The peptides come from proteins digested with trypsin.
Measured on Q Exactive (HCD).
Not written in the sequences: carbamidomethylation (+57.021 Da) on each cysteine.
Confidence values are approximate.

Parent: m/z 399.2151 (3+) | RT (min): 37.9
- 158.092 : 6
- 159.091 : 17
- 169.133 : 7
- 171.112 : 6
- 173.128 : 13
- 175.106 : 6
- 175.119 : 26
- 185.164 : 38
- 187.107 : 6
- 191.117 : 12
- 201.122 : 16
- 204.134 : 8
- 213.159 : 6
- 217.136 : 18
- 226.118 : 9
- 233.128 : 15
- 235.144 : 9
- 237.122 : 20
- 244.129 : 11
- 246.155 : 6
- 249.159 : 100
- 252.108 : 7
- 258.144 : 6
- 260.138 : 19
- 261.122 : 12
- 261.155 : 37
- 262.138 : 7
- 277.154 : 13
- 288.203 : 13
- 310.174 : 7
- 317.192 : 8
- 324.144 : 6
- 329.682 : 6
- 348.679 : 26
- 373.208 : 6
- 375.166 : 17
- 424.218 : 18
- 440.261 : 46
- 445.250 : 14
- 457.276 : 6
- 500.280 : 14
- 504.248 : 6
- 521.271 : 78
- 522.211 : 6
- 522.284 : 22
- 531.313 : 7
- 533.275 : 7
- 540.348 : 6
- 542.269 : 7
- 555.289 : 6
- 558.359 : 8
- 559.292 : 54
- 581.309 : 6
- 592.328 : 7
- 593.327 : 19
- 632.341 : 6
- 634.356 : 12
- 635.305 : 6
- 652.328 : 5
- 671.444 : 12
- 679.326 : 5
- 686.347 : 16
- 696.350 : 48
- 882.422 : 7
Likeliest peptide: IVTWHNQAAR - near certain, 99%
Backbone bonds with an ion: 8 of 9
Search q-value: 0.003
Measured neutral mass: 1194.623 Da
Fragment matches: [(158.092, "y1-NH3"), (159.091, "Imm-W"), (175.119, "y1"), (185.164, "a2"), (213.159, "b2"), (246.155, "y2"), (317.192, "y3"), (348.679, "y6++"), (445.250, "y4"), (500.280, "b4"), (542.269, "y5-NH3"), (559.292, "y5"), (679.326, "y6-NH3"), (696.350, "y6"), (882.422, "y7")]